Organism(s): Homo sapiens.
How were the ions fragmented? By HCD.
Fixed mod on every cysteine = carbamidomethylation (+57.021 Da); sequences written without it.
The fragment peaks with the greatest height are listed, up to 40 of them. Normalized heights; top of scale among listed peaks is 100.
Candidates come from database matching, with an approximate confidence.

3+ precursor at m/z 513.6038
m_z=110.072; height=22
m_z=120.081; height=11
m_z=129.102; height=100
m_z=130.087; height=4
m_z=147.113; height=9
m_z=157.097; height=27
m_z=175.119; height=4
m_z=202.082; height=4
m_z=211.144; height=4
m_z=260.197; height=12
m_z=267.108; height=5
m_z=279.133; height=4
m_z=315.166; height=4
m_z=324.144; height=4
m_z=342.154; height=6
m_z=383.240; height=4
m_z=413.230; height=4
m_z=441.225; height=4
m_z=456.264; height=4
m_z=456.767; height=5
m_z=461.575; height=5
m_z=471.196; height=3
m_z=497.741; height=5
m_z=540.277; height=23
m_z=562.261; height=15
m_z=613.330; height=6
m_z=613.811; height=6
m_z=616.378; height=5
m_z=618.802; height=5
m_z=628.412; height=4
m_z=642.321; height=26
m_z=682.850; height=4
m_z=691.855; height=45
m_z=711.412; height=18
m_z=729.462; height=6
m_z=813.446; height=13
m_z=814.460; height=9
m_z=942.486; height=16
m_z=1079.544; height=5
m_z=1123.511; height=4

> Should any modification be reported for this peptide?
No, there is none to report.

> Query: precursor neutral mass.
M = (m/z − 1.00728) × 3 = 1537.790 Da.

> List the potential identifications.
GVVGFHESLSHELK - firm

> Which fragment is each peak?
m/z 129.102: a2
m/z 691.855: y12(2+)
m/z 157.097: b2
m/z 642.321: y11(2+)
m/z 540.277: y9(2+)
m/z 110.072: imm H
m/z 942.486: y8
m/z 813.446: y7
m/z 260.197: y2
m/z 120.081: imm F
m/z 147.113: y1
m/z 342.154: internal GFH
m/z 613.811: y10(2+)
m/z 613.330: y5
m/z 461.575: y12(3+)
m/z 267.108: internal HE
m/z 1079.544: y9
m/z 130.087: y1-NH3
m/z 682.850: y12-H2O(2+)
m/z 441.225: internal VGFH
m/z 471.196: internal GFHE